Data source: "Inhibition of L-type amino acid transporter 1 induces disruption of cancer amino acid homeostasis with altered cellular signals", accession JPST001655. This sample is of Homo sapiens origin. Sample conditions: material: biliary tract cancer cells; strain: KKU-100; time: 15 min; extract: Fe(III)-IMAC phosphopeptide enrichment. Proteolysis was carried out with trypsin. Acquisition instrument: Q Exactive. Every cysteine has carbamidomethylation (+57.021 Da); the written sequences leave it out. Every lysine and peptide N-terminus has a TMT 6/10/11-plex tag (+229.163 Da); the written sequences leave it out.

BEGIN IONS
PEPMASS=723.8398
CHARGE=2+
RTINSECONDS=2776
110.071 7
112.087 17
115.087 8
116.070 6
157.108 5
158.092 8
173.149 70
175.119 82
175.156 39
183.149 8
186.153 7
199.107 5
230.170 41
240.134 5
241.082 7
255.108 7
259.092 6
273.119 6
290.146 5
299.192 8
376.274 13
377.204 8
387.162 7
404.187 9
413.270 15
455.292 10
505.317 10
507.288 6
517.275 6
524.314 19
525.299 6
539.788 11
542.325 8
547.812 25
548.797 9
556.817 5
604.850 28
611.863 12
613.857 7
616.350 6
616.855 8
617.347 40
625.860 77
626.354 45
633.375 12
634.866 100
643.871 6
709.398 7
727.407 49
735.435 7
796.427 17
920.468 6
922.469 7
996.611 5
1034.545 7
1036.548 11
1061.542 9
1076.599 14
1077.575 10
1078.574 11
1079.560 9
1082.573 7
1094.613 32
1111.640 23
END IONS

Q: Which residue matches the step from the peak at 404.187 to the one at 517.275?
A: The interval measures 113.088 and matches leucine or isoleucine (L/I), residue mass 113.084.

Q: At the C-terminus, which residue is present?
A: The residue is arginine (R).

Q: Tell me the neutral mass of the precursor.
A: Applying (m/z − 1.00728) × 2 yields 1445.665 Da.

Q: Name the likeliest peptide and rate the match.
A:
#1 S(+79.97)RS(+79.97)PLLNDR (secure, 99%)

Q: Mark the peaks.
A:
- 175.119: y1
- 290.146: y2
- 404.187: y3
- 517.275: y4
- 727.407: y6
- 157.108: y1-H2O
- 158.092: y1-NH3
- 273.119: y2-NH3
- 387.162: y3-NH3
- 709.398: y6-H2O
- 796.427: y7-H3PO4
- 455.292: b2-H3PO4
- 112.087: imm(R-NH3)
- 230.170: whole tag

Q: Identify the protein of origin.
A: Serine/threonine-protein kinase PRP4 homolog (PRP4K, Q13523), residues 366 to 374.

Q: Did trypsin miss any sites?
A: 1 missed, following R2.